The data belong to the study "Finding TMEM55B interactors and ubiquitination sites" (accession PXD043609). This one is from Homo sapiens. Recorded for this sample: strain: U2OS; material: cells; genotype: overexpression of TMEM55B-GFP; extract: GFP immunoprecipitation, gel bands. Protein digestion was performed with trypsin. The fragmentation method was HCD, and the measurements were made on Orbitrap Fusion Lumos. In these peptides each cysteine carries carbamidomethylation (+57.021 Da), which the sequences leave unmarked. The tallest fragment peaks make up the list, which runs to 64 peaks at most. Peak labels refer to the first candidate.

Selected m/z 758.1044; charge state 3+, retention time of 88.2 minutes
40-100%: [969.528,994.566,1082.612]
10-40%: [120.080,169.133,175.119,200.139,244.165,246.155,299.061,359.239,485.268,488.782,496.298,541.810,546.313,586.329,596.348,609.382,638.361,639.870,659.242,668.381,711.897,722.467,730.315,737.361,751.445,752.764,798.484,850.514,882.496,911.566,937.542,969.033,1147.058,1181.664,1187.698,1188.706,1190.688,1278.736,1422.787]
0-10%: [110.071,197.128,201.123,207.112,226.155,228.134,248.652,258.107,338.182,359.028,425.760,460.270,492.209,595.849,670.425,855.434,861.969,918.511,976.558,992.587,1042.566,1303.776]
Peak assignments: 175.119: y1, 246.155: y2, 359.239: y3, 496.298: y4, 248.652: y4^2, 609.382: y5, 722.467: y6, 882.496: y7, 969.528: y8, 485.268: y8^2, 1082.612: y9, 541.810: y9^2, 1278.736: y11, 639.870: y11^2, 668.381: y12^2, 1422.787: y13, 711.897: y13^2, 638.361: b6, 751.445: b7, 850.514: b8, 425.760: b8^2, 937.542: b9, 994.566: b10, 546.313: b11^2, 1190.688: b12, 595.849: b12^2, 1303.776: b13, 460.270: b9-18^2, 976.558: b10-18, 488.782: b10-18^2, 169.133: internal-PV-28, 197.128: internal-PV, 201.123: internal-LS, 110.071: immonium H
Leading candidate: RPVLGDIVSGPVLSCLLHIAR
Conf.: confident
PTMs: only the fixed ones | Theoretical neutral mass: 2271.2885 Da | Precursor mass error: +1.2 ppm | Intensity explained: 70% | Backbone bonds with an ion: 15 of 20 | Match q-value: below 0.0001 | Species: Homo sapiens | Precursor neutral mass: 2271.291 Da | Order taken from the database: R1-D6